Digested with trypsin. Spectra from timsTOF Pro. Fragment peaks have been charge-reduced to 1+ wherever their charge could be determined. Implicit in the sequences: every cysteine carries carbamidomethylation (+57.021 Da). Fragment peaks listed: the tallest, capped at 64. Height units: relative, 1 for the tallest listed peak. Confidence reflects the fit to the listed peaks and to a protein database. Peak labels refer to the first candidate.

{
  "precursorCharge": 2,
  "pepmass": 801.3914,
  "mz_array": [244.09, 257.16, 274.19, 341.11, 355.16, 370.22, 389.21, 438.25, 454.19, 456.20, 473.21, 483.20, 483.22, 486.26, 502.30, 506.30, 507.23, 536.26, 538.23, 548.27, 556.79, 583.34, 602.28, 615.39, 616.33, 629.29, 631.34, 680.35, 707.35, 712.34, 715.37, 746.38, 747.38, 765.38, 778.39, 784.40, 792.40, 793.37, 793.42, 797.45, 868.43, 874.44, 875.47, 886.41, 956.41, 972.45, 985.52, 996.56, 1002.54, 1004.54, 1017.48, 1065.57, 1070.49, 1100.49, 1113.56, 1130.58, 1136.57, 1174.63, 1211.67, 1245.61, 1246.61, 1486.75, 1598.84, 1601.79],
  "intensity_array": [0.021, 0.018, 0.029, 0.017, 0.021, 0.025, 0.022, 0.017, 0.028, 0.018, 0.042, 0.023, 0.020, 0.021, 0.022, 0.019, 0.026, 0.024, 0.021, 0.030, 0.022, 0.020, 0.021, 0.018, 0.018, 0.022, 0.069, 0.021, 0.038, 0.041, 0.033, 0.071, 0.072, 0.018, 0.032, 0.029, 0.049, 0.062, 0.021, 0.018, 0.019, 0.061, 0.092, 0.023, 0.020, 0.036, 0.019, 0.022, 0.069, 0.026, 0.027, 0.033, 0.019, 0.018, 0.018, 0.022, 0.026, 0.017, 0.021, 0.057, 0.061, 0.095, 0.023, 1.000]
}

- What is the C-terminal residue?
  R, arginine.

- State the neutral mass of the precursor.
  1600.768 Da, where the mass equals 2 times (m/z − 1.00728).

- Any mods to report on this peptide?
  Yes. On the peptide: deamidation on N1.

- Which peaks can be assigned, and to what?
  y_2 at 274.19, y_3 at 389.21, y_4 at 502.30, y_5 at 631.34, y_6 at 746.38, y_8 at 1002.54, y_9 at 1130.58, y_10 at 1245.61, y_12++ at 715.37, y_13 at 1486.75, b_3 at 244.09, b_10 at 1100.49, y_2-NH3 at 257.16, y_9-NH3 at 1113.56, y_9-H2O++ at 556.79, b_5-H2O at 454.19, prec-H2O++ at 792.40, y_10 13C at 1246.61

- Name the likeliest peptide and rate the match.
  1. N(deam)GALDQQKDELDVR | almost certain

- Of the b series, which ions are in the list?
  b3 and b10.

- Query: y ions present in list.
  y2, y3, y4, y5, y6, y8, y9, y10, y12 and y13.

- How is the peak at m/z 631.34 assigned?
  m/z 631.34 is identified as y_5, representing the last 5 residues (ELDVR), charge 1+.

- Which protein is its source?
  Nucleoprotein TPR (TPR, P12270), residues 1585 to 1598.